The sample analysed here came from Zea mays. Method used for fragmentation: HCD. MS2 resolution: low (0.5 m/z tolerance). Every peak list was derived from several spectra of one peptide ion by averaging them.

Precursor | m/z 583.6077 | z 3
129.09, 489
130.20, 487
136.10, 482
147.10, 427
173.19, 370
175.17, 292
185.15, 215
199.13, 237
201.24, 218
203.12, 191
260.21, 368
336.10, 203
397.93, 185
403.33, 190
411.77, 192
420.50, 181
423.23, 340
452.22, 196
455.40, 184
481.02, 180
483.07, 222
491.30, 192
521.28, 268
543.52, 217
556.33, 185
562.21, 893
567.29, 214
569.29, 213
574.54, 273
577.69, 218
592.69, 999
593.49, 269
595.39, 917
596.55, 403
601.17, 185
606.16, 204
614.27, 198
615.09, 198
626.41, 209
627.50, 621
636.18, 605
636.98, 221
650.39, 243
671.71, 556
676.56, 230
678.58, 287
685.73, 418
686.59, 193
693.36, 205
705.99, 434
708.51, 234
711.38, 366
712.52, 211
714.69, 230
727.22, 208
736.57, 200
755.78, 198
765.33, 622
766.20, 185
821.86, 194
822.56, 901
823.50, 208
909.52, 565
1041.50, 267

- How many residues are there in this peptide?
  The peptide is 17 residues long.

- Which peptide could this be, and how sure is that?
  1) KHGEDGSESGGIGDYLK (firm, 99%)

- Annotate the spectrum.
  129.09 y_1-H2O; 136.10 imm(Y); 147.10 y_1; 260.21 y_2; 411.77 y_8++ or b_8-H2O++; 423.23 y_3; 452.22 b_4; 455.40 y_9++ or b_9-H2O++; 521.28 b_11++ or y_4-NH3; 567.29 b_5; 595.39 y_5; 596.55 y_5 M+1; 693.36 b_7-H2O; 708.51 y_6; 711.38 b_7; 712.52 b_7 M+1; 736.57 b_15-H2O++; 765.33 y_7; 766.20 y_7 M+1; 822.56 y_8; 823.50 y_8 M+1; 909.52 y_9; 1041.50 b_11

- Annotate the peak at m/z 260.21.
  For m/z 260.21, the assignment is y_2: the last 2 residues (LK), charge 1+.